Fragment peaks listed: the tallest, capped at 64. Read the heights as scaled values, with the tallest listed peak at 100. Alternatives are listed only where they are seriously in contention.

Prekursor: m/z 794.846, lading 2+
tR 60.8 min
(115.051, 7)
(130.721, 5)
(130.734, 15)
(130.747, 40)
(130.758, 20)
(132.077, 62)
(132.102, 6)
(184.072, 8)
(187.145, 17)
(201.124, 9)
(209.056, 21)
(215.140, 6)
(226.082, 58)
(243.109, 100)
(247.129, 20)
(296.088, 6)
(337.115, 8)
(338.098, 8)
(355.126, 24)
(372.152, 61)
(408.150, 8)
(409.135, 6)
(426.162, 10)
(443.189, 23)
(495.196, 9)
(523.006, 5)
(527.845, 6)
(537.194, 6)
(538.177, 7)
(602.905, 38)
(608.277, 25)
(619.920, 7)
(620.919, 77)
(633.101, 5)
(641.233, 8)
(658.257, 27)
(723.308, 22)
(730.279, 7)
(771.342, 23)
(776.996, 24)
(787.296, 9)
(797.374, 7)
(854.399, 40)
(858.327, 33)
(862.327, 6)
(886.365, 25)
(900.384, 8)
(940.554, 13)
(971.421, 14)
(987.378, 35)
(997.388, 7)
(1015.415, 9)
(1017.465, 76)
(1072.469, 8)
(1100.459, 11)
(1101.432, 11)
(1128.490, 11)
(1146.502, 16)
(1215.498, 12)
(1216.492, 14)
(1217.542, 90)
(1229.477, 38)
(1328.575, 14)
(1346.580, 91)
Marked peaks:
| m/z | ion |
|---|---|
| 132.102 | y(1) |
| 247.129 | y(2) |
| 797.374 | y(7) |
| 854.399 | y(8) |
| 1017.465 | y(9) |
| 1146.502 | y(10) |
| 1217.542 | y(11) |
| 1346.580 | y(12) |
| 243.109 | b(2) |
| 372.152 | b(3) |
| 443.189 | b(4) |
| 1101.432 | b(10) |
| 1229.477 | b(11) |
| 1128.490 | y(10)-H2O |
| 1328.575 | y(12)-H2O |
| 226.082 | b(2)-NH3 |
| 355.126 | b(3)-NH3 |
| 426.162 | b(4)-NH3 |
| 115.051 | int(GG) |
Peptide call: NQEAEYGGHDQIDL - near certain
Modified residues: none | Elemental formula: C66H97N19O27 | Bond coverage: 10 of 13 | Protein's organism: Homo sapiens | Observed mass: 1587.677 Da | Order not shown by the fragments: N1-Q2, G8-D10

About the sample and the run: Taxon: Homo sapiens. Sample conditions: material: ovarian tumor tissue; clinical group: high-grade serous ovarian carcinoma; extract: MHC class I immunoprecipitated peptides (W6/32). The peptides were analyzed without enzymatic digestion. Instrument = Q Exactive HF.